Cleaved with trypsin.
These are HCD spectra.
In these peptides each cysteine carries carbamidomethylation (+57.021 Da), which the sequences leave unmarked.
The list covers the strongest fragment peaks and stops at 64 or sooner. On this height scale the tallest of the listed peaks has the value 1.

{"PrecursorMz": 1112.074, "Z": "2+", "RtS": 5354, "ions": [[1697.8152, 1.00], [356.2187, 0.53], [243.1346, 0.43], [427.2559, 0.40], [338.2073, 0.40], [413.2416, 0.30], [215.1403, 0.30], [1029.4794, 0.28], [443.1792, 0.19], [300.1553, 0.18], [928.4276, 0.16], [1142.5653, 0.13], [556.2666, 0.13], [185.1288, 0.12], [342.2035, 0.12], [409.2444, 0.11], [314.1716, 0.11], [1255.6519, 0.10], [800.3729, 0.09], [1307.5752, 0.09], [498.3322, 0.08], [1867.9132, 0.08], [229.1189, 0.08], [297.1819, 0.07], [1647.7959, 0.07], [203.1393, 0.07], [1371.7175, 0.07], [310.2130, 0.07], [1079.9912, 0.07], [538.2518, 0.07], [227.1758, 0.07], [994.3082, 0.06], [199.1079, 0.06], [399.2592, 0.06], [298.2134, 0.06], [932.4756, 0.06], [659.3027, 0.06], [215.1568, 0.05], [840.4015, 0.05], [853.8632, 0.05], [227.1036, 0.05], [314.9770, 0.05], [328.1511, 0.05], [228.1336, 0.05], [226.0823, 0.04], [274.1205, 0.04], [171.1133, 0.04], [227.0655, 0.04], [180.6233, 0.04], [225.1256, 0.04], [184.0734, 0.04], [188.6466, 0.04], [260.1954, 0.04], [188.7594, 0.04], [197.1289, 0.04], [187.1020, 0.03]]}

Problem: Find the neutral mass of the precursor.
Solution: 2222.133 Da, which is the difference m/z − 1.00728 multiplied by 2.

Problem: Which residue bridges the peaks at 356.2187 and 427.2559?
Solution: Between the peaks lies a gap of 71.0372, matching alanine (A), for which the residue mass is 71.0371.

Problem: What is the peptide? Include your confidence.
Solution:
1. ELLAVPETDLLTGAYMDMLK (0.99)

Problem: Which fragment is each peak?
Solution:
m/z 260.20: y2
m/z 800.37: y6
m/z 928.43: y8
m/z 1029.48: y9
m/z 1142.57: y10
m/z 1255.65: y11
m/z 1697.82: y15
m/z 1867.91: y17
m/z 243.13: b2
m/z 356.22: b3
m/z 427.26: b4
m/z 840.40: y15-18^2
m/z 225.13: b2-18
m/z 338.21: b3-18
m/z 409.24: b4-18
m/z 215.14: a2
m/z 399.26: a4
m/z 171.11: internal AV
m/z 185.13: internal LA
m/z 197.13: internal VP
m/z 199.11: internal PE-28
m/z 227.10: internal PE
m/z 227.18: internal LL
m/z 229.12: internal DL
m/z 298.21: internal LLA
m/z 328.15: internal PET
m/z 342.20: internal DLL
m/z 443.18: internal PETD
m/z 556.27: internal PETDL

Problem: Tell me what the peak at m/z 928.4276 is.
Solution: The peak at m/z 928.4276 comes from y8, that is, the last 8 residues (GAYMDMLK), charge 1+.